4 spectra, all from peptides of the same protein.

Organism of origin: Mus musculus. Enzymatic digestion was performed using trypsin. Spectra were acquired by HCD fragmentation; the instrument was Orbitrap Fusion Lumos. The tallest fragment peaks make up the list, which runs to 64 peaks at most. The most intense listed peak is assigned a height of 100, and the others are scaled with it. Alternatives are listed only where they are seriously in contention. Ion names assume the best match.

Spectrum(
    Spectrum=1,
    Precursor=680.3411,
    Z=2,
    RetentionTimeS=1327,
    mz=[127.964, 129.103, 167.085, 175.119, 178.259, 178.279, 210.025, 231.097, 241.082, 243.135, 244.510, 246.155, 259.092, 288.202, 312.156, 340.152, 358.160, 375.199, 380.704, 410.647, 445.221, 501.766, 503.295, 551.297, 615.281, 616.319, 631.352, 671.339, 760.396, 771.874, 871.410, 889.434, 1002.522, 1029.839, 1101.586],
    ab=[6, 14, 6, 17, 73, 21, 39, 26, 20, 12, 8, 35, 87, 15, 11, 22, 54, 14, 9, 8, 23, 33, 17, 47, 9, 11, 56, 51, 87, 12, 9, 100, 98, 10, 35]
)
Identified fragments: y1 175.119; a2 231.097; b2-H2O 241.082; int(LE) 243.135; y2 246.155; b2 259.092; b3-H2O 340.152; b3 358.160; y3 375.199; y7 2+ 380.704; y8 2+ 445.221; y9 2+ 501.766; y4 503.295; y10 2+ 551.297; y6 631.352; prec-H2O 2+ 671.339; y7 760.396; y8 889.434; y9 1002.522; y10 1101.586
Sequences that fit:
#1 EEVLEEGAKEAR: 99%

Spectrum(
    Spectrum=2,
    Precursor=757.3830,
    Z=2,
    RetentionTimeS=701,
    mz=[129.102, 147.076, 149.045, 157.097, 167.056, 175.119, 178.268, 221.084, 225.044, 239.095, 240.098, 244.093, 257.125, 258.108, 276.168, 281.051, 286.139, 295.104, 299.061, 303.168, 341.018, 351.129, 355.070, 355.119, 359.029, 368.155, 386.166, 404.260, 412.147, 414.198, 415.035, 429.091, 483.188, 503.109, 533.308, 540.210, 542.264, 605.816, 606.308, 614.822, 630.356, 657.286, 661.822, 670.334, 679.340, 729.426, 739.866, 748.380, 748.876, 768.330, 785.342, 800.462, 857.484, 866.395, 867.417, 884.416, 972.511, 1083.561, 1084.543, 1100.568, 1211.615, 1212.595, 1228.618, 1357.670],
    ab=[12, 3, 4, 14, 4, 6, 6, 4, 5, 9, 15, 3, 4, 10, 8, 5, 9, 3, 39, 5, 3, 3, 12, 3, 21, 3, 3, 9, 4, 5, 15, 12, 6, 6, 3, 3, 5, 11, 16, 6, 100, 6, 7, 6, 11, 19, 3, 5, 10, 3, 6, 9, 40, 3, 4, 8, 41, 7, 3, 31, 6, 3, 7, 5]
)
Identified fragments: a2 129.102; b2 157.097; y1 175.119; int(EQ-H2O) 240.098; int(QD) 244.093; int(QQ) 257.125; int(EQ) 258.108; y2 276.168; b3 286.139; int(EQQ-H2O) 368.155; int(EQQ) 386.166; y3 404.260; b4 414.198; y4 533.308; b5 542.264; y11-H2O 2+ 605.816; y11-NH3 2+ 606.308; y11 2+ 614.822; y5 630.356; b6 657.286; b13-NH3 2+ 661.822; b13 2+ 670.334; y12 2+ 679.340; y6 729.426; prec-H2O 2+ 748.380; prec-NH3 2+ 748.876; b8 785.342; y7 800.462; y8 857.484; b9-H2O 866.395; b9 884.416; y9 972.511; y10 1100.568; y11-NH3 1211.615; y11 1228.618; y12 1357.670
Sequences that fit:
#1 GVEQQDGAVPEKTR: 99%

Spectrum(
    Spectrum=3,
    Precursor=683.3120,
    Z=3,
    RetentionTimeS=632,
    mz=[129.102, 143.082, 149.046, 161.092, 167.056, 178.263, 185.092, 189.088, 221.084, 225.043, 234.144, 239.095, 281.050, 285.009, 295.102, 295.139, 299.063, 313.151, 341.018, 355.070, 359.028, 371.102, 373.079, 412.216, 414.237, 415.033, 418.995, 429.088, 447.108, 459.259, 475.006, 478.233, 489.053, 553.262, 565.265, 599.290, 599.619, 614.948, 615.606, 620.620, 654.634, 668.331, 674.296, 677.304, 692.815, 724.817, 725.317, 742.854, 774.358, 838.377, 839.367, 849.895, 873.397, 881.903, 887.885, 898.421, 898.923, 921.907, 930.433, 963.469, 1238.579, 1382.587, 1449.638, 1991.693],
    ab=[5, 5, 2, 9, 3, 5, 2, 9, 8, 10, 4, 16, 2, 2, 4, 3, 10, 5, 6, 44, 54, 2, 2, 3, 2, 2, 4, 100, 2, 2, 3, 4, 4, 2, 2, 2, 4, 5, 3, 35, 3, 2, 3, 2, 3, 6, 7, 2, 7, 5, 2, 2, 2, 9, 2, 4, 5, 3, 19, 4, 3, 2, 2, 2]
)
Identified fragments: y1-H2O 129.102; a2 161.092; b2 189.088; y2 234.144; y4-CH4SO 414.237; y4 478.233; y5 565.265; y17 3+ 620.620; y12 2+ 674.296; prec-H2O 3+ 677.304; y13 2+ 724.817; y13 2+ isotope 725.317; y14 2+ 774.358; y15 2+ 838.377; y16-CH4SO 2+ 849.895; y16-NH3 2+ 873.397; y16 2+ 881.903; y17-CH4SO 2+ 898.421; y17-CH4SO 2+ isotope 898.923; y17-NH3 2+ 921.907; y17 2+ 930.433
Sequences that fit:
#1 STPSQVTSEEKDGHSPM[Oxidation]SK: 99%

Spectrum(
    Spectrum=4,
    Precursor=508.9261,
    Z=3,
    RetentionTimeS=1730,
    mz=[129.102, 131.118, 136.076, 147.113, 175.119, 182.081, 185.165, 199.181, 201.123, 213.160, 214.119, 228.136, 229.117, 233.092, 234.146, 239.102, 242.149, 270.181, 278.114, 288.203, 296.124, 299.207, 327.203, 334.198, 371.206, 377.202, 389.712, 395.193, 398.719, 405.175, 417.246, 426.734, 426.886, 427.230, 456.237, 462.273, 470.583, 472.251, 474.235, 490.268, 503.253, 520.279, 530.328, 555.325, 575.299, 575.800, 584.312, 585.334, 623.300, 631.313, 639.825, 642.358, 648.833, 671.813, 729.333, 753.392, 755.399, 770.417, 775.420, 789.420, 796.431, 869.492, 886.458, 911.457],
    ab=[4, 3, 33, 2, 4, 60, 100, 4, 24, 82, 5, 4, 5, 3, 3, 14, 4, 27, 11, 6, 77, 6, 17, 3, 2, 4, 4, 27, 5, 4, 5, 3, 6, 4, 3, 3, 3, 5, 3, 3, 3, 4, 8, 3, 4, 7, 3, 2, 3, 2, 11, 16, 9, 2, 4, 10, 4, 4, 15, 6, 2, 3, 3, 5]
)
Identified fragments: y1 175.119; a2 201.123; b2 229.117; y2 288.203; y5 2+ 334.198; y6-H2O 2+ 389.712; y6 2+ 398.719; y3 417.246; y7 2+ 456.237; y11 3+ 470.583; prec-NH3 3+ 503.253; y8 2+ 520.279; y4 530.328; y9-H2O 2+ 575.299; y9-NH3 2+ 575.800; y9 2+ 584.312; y10-H2O 2+ 639.825; y10 2+ 648.833; b6 729.333; y6 796.431; y7 911.457
Sequences that fit:
#1 DLEQKDEHLELR: 99%

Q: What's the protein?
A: Microtubule-associated protein 1A (Map1a, Q9QYR6).